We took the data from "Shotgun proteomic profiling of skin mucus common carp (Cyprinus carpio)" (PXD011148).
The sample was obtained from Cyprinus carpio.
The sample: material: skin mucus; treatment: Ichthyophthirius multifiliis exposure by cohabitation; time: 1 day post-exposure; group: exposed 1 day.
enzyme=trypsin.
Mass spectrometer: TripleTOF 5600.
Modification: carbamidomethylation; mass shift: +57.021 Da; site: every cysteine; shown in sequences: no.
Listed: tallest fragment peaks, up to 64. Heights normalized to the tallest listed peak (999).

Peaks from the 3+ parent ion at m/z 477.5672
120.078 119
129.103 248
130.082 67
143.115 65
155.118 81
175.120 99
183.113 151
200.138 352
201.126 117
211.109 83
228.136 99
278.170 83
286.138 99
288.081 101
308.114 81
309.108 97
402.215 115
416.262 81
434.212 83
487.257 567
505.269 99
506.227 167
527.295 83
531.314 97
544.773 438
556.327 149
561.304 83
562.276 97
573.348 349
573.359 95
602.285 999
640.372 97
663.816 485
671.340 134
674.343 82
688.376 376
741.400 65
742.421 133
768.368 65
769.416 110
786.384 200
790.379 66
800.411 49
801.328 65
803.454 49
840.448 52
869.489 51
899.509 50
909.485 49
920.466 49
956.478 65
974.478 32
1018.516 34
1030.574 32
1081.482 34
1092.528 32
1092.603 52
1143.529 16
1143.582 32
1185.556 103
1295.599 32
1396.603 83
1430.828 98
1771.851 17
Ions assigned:
- 175.12: y1
- 200.14: a2
- 211.11: b2-NH3
- 228.14: b2
- 278.17: y4-H2O(2+)
- 487.26: y8(2+)
- 544.77: y9(2+)
- 556.33: y4-NH3
- 573.35: y4
- 602.29: y10(2+)
- 688.38: y5
- 786.38: y6-NH3
- 956.48: y8-NH3
- 1185.56: y10-H2O
Assignment: NLDDGLDDERLR (50%); alternatively NLDDGIDDERLR (50%)
Neutral mass: 1429.680 Da